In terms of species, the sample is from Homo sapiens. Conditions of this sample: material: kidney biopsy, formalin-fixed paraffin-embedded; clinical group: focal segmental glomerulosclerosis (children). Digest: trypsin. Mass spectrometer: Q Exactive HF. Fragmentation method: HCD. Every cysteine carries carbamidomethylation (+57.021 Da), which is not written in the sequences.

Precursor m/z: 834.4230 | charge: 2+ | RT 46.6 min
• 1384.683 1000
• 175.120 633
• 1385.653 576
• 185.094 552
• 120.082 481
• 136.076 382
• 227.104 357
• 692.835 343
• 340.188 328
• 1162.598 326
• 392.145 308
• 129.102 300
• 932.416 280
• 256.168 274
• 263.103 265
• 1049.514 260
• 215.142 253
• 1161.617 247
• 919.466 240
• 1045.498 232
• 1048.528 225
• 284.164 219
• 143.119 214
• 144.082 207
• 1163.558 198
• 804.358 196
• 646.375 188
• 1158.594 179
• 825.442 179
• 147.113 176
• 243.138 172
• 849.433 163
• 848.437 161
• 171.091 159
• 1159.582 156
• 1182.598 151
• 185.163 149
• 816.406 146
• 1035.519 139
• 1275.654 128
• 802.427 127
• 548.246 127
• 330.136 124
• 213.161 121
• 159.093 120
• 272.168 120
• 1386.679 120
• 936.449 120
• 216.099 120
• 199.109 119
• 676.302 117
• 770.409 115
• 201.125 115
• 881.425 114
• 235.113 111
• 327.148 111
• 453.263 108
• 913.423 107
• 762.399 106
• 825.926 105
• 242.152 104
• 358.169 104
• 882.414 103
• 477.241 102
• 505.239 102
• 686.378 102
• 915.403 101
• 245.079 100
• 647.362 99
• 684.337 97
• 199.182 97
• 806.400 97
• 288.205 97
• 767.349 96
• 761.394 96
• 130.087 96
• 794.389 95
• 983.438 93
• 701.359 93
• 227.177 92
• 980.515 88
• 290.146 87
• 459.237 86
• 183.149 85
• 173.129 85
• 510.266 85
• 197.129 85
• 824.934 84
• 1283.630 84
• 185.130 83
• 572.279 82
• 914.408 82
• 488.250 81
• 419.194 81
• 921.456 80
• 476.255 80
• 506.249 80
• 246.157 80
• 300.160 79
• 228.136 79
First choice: [+42.0106]-AAVPELLQQQEEDR (high)
Monoisotopic mass: 1666.8162 Da | Error: +9.1 ppm | Cleavages seen: 11 of 13 | Residues the ladder does not order: A1-A2, P4-E5
Ion assignments: y1 175.120 | y2 290.146 | y3 419.194 | y4 548.246 | y5 676.302 | y6 804.358 | y7 932.416 | y8 1045.498 | y9 1158.594 | y11 1384.683 | y11++ 692.835 | b2 185.094 | b3 284.164 | b5 510.266 | y7-H2O 914.408 | y7-NH3 915.403 | y11-NH3++ 684.337 | a3 256.168 | p-NH3++ 825.926 | internal PEL 340.188